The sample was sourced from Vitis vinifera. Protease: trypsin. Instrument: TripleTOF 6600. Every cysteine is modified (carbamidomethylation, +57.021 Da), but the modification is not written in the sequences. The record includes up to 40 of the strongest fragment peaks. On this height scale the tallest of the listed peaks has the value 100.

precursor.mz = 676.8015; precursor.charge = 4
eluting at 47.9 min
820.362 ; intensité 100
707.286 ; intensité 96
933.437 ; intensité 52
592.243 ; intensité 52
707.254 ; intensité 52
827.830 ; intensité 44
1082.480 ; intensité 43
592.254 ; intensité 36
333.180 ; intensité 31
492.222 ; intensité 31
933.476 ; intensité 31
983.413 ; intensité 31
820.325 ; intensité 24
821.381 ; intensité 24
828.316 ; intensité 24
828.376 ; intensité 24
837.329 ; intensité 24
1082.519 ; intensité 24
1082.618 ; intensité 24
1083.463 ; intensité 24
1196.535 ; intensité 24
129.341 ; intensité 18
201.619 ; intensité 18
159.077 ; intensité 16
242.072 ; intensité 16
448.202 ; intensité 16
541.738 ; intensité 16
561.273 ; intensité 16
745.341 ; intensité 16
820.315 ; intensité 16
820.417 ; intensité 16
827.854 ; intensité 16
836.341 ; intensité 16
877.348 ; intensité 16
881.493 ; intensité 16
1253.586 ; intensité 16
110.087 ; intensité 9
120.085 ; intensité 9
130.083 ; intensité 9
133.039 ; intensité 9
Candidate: [+26.0157]-LHFHDCFVNGCDGSVLLDGSDGEK
Confidence: 0.85
Could also be: another sequence or form, 0.15
PTMs: an acetaldehyde adduct on the N-terminus
Theoretical neutral mass: 2703.1694 Da
Matched intensity: 57%
Bonds covered: 12 of 23
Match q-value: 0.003
Precursor neutral mass: 2703.177 Da
Order not shown by the fragments: L1-H4, D5-C6, C11-V15, G19-S20, G22-K24
Assigned peaks: [(130.08, "y1-NH3"), (133.04, "imm C(cam)"), (333.18, "y3"), (448.20, "y4"), (492.22, "b7++"), (541.74, "b8++"), (561.27, "b4"), (592.25, "y6"), (707.29, "y7"), (820.36, "y8"), (827.83, "b14-H2O++"), (828.32, "b14-NH3++"), (836.34, "b6"), (877.35, "b15-H2O++"), (933.44, "y9"), (983.41, "b7"), (1082.48, "b8"), (1196.54, "b9"), (1253.59, "b10")]